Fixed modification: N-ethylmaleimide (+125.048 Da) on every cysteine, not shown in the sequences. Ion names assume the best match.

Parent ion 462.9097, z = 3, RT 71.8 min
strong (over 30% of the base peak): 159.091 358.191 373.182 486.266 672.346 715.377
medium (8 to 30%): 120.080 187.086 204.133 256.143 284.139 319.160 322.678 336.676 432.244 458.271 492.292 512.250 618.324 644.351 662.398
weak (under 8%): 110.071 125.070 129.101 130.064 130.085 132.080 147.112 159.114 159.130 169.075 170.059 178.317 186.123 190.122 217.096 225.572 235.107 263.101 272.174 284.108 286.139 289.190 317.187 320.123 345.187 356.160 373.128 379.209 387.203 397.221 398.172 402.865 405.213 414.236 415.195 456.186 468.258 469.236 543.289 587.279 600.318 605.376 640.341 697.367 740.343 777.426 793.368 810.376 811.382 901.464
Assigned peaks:
147.112  y1 +K
204.133  y2 +G
319.160  y3 +D
432.244  y4 +L
618.324  y5 +W
715.377  y6 +P
358.191  y6++
373.182  b3 +RSE
486.266  b4 +L
672.346  b5 +W
336.676  b5++
129.101  y1-H2O
130.085  y1-NH3
186.123  y2-H2O
414.236  y4-H2O
600.318  y5-H2O
697.367  y6-H2O
468.258  b4-H2O
469.236  b4-NH3
345.187  a3
458.271  a4
644.351  a5
256.143  int. WP-CO
284.139  int. WP
286.139  int. LDG
397.221  int. LWP
415.195  int. WLD
512.250  int. PWLD
159.091  imm. W
Peptide: RSELWPWLDGK 99%
PTMs: none
Formula: C65H95N17O17
Theoretical neutral mass: 1385.7092 Da
Explained intensity: 79%
Cleavages seen: 8 of 10
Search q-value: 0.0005
Neutral mass: 1385.707 Da
Order taken from the database: R1-E3
Apparently also in the isolation window: FDGILFGR (2+), giving b2 263.101, b3 320.123, y3 379.209, y4 492.292, y5 605.376, y6 662.398, y7 777.426

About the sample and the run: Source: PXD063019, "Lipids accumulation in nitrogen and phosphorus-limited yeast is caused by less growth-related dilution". The study's record names Yarrowia lipolytica and Rhodotorula toruloides. Sample conditions: strain: IFO0880; material: cells; method: label-free data-dependent acquisition, Orbitrap Fusion Lumos. The digest was prepared with trypsin. Fragmentation method: HCD.